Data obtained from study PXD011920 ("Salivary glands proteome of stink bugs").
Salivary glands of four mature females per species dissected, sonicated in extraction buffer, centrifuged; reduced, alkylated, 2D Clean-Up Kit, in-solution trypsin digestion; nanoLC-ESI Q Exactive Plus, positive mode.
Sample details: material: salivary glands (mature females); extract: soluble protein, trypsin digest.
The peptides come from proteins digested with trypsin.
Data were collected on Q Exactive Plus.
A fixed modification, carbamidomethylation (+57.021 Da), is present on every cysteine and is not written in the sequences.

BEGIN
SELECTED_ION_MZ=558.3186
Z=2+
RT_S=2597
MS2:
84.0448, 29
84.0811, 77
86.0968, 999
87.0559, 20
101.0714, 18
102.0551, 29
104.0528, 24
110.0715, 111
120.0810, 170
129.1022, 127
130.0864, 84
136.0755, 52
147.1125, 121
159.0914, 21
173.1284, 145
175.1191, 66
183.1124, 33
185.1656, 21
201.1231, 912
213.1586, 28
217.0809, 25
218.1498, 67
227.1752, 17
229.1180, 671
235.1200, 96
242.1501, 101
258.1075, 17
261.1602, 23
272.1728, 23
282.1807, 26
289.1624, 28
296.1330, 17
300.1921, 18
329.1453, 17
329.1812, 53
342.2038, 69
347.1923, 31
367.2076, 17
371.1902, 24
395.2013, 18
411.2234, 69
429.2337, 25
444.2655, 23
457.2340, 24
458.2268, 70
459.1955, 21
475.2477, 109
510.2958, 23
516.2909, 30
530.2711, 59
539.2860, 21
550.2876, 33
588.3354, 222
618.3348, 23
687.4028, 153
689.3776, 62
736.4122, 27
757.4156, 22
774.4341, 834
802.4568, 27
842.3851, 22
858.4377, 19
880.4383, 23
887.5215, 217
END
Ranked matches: {"DLISVLQEAK": 0.99}
Calculated mass: 1114.6234 Da
Precursor mass error: -0.7 ppm
Backbone bonds with an ion: 8 of 9
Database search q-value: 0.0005
Observed mass: 1114.623 Da
Stretches of unproven order: D1-L2
Interpreted peaks: [(86.0968, "Imm-L/I"), (201.1231, "a2"), (774.4341, "y7"), (229.1180, "b2"), (588.3354, "y5"), (887.5215, "y8"), (687.4028, "y6"), (129.1022, "y1-H2O"), (147.1125, "y1"), (475.2477, "y4"), (242.1501, "internal LQ"), (130.0864, "y1-NH3"), (84.0811, "Imm-K-NH3"), (458.2268, "y4-NH3"), (411.2234, "b4-H2O"), (342.2038, "b3"), (218.1498, "y2"), (329.1812, "y3-H2O"), (347.1923, "y3"), (84.0448, "Imm-E-H2O"), (102.0551, "Imm-E"), (213.1586, "internal VL"), (282.1807, "internal ISV-H2O"), (429.2337, "b4"), (371.1902, "internal LQE"), (444.2655, "y8(2+)"), (510.2958, "b5-H2O"), (757.4156, "y7-NH3"), (185.1656, "internal VL-CO"), (101.0714, "Imm-Q"), (300.1921, "internal ISV"), (227.1752, "internal LI"), (258.1075, "internal QE"), (329.1453, "internal QEA")]